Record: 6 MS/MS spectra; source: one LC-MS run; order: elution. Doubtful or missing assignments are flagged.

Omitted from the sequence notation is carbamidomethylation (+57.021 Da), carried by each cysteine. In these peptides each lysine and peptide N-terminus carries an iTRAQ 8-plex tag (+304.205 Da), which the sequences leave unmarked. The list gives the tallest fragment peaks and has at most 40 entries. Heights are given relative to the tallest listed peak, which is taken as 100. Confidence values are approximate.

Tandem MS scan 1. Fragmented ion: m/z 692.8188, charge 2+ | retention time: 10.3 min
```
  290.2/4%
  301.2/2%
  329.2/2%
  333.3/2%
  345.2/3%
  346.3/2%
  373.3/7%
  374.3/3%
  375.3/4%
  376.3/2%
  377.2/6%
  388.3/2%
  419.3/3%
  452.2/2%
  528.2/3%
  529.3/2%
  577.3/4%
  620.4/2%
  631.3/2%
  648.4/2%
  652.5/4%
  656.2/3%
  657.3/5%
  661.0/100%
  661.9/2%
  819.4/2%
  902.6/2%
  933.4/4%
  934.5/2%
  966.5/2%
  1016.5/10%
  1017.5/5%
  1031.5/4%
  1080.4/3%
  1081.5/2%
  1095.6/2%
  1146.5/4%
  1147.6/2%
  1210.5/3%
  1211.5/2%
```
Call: M[+15.9949]NEAAEEDR
Reliability: moderate, 80%
Close rivals: M[+15.9949]GGEQEEER (very low, 5%)
The fragments do not clearly separate these candidates.
Peak labels, assuming the first:
```
  290.2/4% "y_2"
  301.2/2% "n/a"
  329.2/2% "n/a"
  333.3/2% "n/a"
  345.2/3% "n/a"
  346.3/2% "n/a"
  373.3/7% "n/a"
  374.3/3% "n/a"
  375.3/4% "n/a"
  376.3/2% "n/a"
  377.2/6% "n/a"
  388.3/2% "n/a"
  419.3/3% "y_3"
  452.2/2% "n/a"
  528.2/3% "n/a"
  529.3/2% "n/a"
  577.3/4% "n/a"
  620.4/2% "n/a"
  631.3/2% "n/a"
  648.4/2% "n/a"
  652.5/4% "n/a"
  656.2/3% "n/a"
  657.3/5% "n/a"
  661.0/100% "n/a"
  661.9/2% "n/a"
  819.4/2% "n/a"
  902.6/2% "n/a"
  933.4/4% "y_8"
  934.5/2% "y_8 isotope"
  966.5/2% "b_6"
  1016.5/10% "n/a"
  1017.5/5% "n/a"
  1031.5/4% "n/a"
  1080.4/3% "n/a"
  1081.5/2% "n/a"
  1095.6/2% "n/a"
  1146.5/4% "n/a"
  1147.6/2% "n/a"
  1210.5/3% "b_8"
  1211.5/2% "b_8 isotope"
```

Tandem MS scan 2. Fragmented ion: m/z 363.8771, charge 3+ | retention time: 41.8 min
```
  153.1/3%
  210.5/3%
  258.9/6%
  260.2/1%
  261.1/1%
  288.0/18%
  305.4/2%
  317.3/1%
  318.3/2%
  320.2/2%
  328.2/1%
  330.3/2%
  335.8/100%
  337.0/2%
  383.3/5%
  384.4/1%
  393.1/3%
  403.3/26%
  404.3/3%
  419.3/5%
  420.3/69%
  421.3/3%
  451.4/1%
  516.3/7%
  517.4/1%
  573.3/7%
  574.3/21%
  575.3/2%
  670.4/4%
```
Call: DPGLDLR
Reliability: very high, 99%
Peak labels:
```
  153.1/3% "n/a"
  210.5/3% "n/a"
  258.9/6% "y_4^2"
  260.2/1% "n/a"
  261.1/1% "n/a"
  288.0/18% "b_3^2 or y_2"
  305.4/2% "n/a"
  317.3/1% "n/a"
  318.3/2% "n/a"
  320.2/2% "n/a"
  328.2/1% "n/a"
  330.3/2% "n/a"
  335.8/100% "y_6^2"
  337.0/2% "n/a"
  383.3/5% "n/a"
  384.4/1% "n/a"
  393.1/3% "n/a"
  403.3/26% "y_3"
  404.3/3% "y_3 isotope"
  419.3/5% "n/a"
  420.3/69% "b_1"
  421.3/3% "b_1 isotope"
  451.4/1% "n/a"
  516.3/7% "y_4"
  517.4/1% "n/a"
  573.3/7% "y_5"
  574.3/21% "b_3"
  575.3/2% "b_3 isotope"
  670.4/4% "y_6"
```

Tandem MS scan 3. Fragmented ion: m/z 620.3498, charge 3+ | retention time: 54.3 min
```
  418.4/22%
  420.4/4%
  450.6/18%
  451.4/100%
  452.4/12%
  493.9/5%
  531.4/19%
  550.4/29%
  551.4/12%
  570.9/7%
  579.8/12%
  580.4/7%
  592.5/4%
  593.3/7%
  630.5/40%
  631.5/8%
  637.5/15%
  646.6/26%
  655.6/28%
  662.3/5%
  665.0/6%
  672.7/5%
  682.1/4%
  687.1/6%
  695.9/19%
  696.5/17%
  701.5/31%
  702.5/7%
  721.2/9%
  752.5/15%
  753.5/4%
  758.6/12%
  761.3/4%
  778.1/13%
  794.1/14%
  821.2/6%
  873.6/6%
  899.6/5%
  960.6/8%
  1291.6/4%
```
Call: ILVAGDSM[+15.9949]DSVK
Reliability: very high, 99%
Peak labels:
```
  418.4/22% "b_1"
  420.4/4% "n/a"
  450.6/18% "y_5^2"
  451.4/100% "y_1"
  452.4/12% "y_1 isotope"
  493.9/5% "y_6^2"
  531.4/19% "b_2"
  550.4/29% "y_2"
  551.4/12% "n/a"
  570.9/7% "y_8-H2O^2"
  579.8/12% "y_8^2"
  580.4/7% "n/a"
  592.5/4% "n/a"
  593.3/7% "n/a"
  630.5/40% "b_3"
  631.5/8% "b_3 isotope"
  637.5/15% "y_3"
  646.6/26% "b_10-H2O^2"
  655.6/28% "b_10^2"
  662.3/5% "n/a"
  665.0/6% "y_10^2"
  672.7/5% "n/a"
  682.1/4% "n/a"
  687.1/6% "n/a"
  695.9/19% "b_11-H2O^2"
  696.5/17% "n/a"
  701.5/31% "b_4"
  702.5/7% "b_4 isotope"
  721.2/9% "y_11^2"
  752.5/15% "y_4"
  753.5/4% "y_4 isotope"
  758.6/12% "b_5"
  761.3/4% "n/a"
  778.1/13% "n/a"
  794.1/14% "n/a"
  821.2/6% "n/a"
  873.6/6% "b_6"
  899.6/5% "y_5"
  960.6/8% "b_7"
  1291.6/4% "b_10-H2O"
```

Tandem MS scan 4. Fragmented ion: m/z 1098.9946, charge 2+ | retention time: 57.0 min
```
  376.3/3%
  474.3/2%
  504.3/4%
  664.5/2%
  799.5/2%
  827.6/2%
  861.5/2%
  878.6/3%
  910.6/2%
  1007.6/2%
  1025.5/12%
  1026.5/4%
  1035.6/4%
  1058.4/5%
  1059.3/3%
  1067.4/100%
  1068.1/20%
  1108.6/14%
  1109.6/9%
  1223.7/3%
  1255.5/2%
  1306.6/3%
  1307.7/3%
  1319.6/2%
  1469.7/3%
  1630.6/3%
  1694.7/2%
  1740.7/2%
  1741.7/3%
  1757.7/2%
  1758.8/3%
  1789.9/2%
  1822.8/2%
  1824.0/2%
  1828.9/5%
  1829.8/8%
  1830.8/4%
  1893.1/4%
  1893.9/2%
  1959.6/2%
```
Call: AQCYM[+15.9949]DTEQFEEAVR
Reliability: high, 90%
Peak labels:
```
  376.3/3% "b_1"
  474.3/2% "y_4"
  504.3/4% "n/a"
  664.5/2% "b_3"
  799.5/2% "a_4"
  827.6/2% "n/a"
  861.5/2% "y_7-NH3"
  878.6/3% "y_7"
  910.6/2% "n/a"
  1007.6/2% "y_8"
  1025.5/12% "n/a"
  1026.5/4% "n/a"
  1035.6/4% "n/a"
  1058.4/5% "n/a"
  1059.3/3% "n/a"
  1067.4/100% "n/a"
  1068.1/20% "n/a"
  1108.6/14% "y_9"
  1109.6/9% "y_9 isotope"
  1223.7/3% "y_10"
  1255.5/2% "n/a"
  1306.6/3% "n/a"
  1307.7/3% "n/a"
  1319.6/2% "b_8"
  1469.7/3% "n/a"
  1630.6/3% "n/a"
  1694.7/2% "n/a"
  1740.7/2% "n/a"
  1741.7/3% "n/a"
  1757.7/2% "n/a"
  1758.8/3% "n/a"
  1789.9/2% "n/a"
  1822.8/2% "n/a"
  1824.0/2% "n/a"
  1828.9/5% "n/a"
  1829.8/8% "n/a"
  1830.8/4% "n/a"
  1893.1/4% "n/a"
  1893.9/2% "n/a"
  1959.6/2% "n/a"
```

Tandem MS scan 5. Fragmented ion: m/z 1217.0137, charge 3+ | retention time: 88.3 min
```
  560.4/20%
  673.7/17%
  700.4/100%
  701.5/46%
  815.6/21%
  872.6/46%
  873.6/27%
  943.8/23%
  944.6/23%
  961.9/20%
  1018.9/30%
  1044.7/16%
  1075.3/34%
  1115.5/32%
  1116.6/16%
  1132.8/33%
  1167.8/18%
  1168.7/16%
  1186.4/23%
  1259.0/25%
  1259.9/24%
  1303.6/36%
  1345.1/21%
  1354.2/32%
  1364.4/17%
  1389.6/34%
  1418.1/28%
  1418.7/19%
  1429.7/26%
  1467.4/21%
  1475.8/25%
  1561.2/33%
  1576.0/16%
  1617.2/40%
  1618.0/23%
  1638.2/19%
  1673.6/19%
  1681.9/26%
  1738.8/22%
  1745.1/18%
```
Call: AAIISAEGDSKAAELIANSLATAGDGLIELR
Reliability: very high, 99%
Peak labels:
```
  560.4/20% "b_3"
  673.7/17% "b_4"
  700.4/100% "y_6"
  701.5/46% "y_6 isotope"
  815.6/21% "y_7"
  872.6/46% "y_8"
  873.6/27% "y_8 isotope"
  943.8/23% "y_9"
  944.6/23% "n/a"
  961.9/20% "n/a"
  1018.9/30% "b_15^2"
  1044.7/16% "y_10"
  1075.3/34% "b_16^2"
  1115.5/32% "y_11"
  1116.6/16% "y_11 isotope"
  1132.8/33% "b_9"
  1167.8/18% "b_18^2"
  1168.7/16% "n/a"
  1186.4/23% "n/a"
  1259.0/25% "b_20-H2O^2 or y_22^2"
  1259.9/24% "n/a"
  1303.6/36% "b_21^2"
  1345.1/21% "y_24^2 or b_22-H2O^2"
  1354.2/32% "b_22^2"
  1364.4/17% "n/a"
  1389.6/34% "b_23^2"
  1418.1/28% "b_24^2"
  1418.7/19% "n/a"
  1429.7/26% "y_14"
  1467.4/21% "n/a"
  1475.8/25% "b_25^2"
  1561.2/33% "n/a"
  1576.0/16% "n/a"
  1617.2/40% "b_28^2"
  1618.0/23% "n/a"
  1638.2/19% "n/a"
  1673.6/19% "n/a"
  1681.9/26% "b_29^2"
  1738.8/22% "n/a"
  1745.1/18% "n/a"
```

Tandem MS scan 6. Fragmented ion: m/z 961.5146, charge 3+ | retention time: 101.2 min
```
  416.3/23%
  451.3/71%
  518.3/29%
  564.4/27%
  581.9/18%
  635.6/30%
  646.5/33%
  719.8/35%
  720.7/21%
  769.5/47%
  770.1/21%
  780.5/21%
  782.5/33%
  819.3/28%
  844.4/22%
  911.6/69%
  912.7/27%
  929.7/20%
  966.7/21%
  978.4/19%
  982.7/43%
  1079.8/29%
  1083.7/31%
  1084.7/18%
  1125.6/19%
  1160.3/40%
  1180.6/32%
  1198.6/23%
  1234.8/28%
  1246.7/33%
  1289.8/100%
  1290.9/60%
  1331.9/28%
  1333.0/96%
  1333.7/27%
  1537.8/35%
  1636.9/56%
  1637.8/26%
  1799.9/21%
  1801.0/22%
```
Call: NVYVADLTEEVVYTAEM[+15.9949]ALK
Reliability: very high, 99%
Peak labels:
```
  416.3/23% "n/a"
  451.3/71% "y_1"
  518.3/29% "b_2"
  564.4/27% "y_2"
  581.9/18% "n/a"
  635.6/30% "y_3"
  646.5/33% "n/a"
  719.8/35% "b_10^2"
  720.7/21% "n/a"
  769.5/47% "b_11^2"
  770.1/21% "n/a"
  780.5/21% "b_4"
  782.5/33% "y_4"
  819.3/28% "b_12^2"
  844.4/22% "n/a"
  911.6/69% "y_5"
  912.7/27% "y_5 isotope"
  929.7/20% "n/a"
  966.7/21% "b_6"
  978.4/19% "n/a"
  982.7/43% "y_6"
  1079.8/29% "b_7"
  1083.7/31% "y_7"
  1084.7/18% "y_7 isotope"
  1125.6/19% "n/a"
  1160.3/40% "b_18^2"
  1180.6/32% "b_8"
  1198.6/23% "n/a"
  1234.8/28% "n/a"
  1246.7/33% "y_8"
  1289.8/100% "n/a"
  1290.9/60% "n/a"
  1331.9/28% "n/a"
  1333.0/96% "n/a"
  1333.7/27% "n/a"
  1537.8/35% "b_11"
  1636.9/56% "b_12"
  1637.8/26% "b_12 isotope"
  1799.9/21% "b_13"
  1801.0/22% "b_13 isotope"
```

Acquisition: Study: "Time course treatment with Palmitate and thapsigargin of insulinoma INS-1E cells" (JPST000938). The material is from Rattus rattus. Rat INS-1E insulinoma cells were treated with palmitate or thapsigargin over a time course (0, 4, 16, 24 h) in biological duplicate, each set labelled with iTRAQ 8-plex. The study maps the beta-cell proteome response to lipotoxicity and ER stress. Recorded for this sample: material: INS-1E insulinoma cells; strain: INS-1E. Proteins were digested with trypsin. Fragmentation: CID; instrument: LTQ Orbitrap Velos. Fragments were measured at unit resolution, so match them within 0.5 m/z.